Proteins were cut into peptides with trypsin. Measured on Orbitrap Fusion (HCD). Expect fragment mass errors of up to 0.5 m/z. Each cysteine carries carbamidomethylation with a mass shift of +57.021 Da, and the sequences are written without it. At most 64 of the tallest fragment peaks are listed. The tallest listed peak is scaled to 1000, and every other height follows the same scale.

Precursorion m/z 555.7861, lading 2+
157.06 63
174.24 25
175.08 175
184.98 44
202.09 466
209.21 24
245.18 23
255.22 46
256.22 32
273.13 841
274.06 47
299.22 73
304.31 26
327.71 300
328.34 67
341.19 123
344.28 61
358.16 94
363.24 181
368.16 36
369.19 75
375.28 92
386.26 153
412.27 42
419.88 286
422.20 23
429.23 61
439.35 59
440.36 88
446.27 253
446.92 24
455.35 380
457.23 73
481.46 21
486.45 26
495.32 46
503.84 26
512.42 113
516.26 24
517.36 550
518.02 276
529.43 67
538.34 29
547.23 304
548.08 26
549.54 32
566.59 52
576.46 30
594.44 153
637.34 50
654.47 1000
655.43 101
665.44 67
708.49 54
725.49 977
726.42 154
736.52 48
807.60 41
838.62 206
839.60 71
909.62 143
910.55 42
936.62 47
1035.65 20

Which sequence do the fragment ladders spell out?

Precursor m/z = 555.7861, charge = 2+, neutral mass = 1109.558 Da.

Take water plus a proton (19.018) as the start and read the y series from the C-terminus:
y1 175.08: +156.06 = R
y2 304.31: +129.23 = E
y3 375.28: +70.97 = A
y4 446.27: +70.99 = A
y5 517.36: +71.09 = A
y6 654.47: +137.11 = H
y7 725.49: +71.02 = A
y8 838.62: +113.13 = L/I
y9 909.62: +71.00 = A
From the last y ion to the intact peptide (MH+): 200.94 = a gap that may be N + S (this step gives no order)

b series from the N-terminal end, starting value H+ (1.007):
b2 202.09: +201.08 = a gap that may be N + S (this step gives no order)
b3 273.13: +71.04 = A
b4 386.26: +113.13 = L/I
b5 457.23: +70.97 = A
b6 594.44: +137.21 = H
b7 665.44: +71.00 = A
b8 736.52: +71.08 = A
b9 807.60: +71.08 = A
b10 936.62: +129.02 = E
Delta mass, final b ion to full peptide (MH+ minus water): 155.93 = R

Reading, N- to C-terminus: <201.08>ALAHAAAER (unresolved stretches are given as masses). Any L could be I.

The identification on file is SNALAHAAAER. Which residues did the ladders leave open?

SN accounts for the 201.08 gap (calc. 201.075).
Whole peptide: calculated 1109.558 Da, measured 1109.558.

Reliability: confident
Fragment annotation: 175.08 [y1]; 304.31 [y2]; 375.28 [y3]; 446.27 [y4]; 517.36 [y5]; 654.47 [y6]; 327.71 [y6(2+)]; 725.49 [y7]; 363.24 [y7(2+)]; 838.62 [y8]; 419.88 [y8(2+)]; 909.62 [y9]; 455.35 [y9(2+)]; 512.42 [y10(2+)]; 202.09 [b2]; 273.13 [b3]; 386.26 [b4]; 457.23 [b5]; 594.44 [b6]; 665.44 [b7]; 736.52 [b8]; 807.60 [b9]; 936.62 [b10]; 184.98 [b2-NH3]; 255.22 [b3-H2O]; 368.16 [b4-H2O]; 369.19 [b4-NH3]; 439.35 [b5-H2O]; 440.36 [b5-NH3]; 576.46 [b6-H2O]; 174.24 [a2]; 245.18 [a3]; 358.16 [y3-NH3 or a4]; 547.23 [prec-H2O(2+)]; 655.43 [y6 M+1]; 726.42 [y7 M+1]; 839.60 [y8 M+1]; 910.55 [y9 M+1]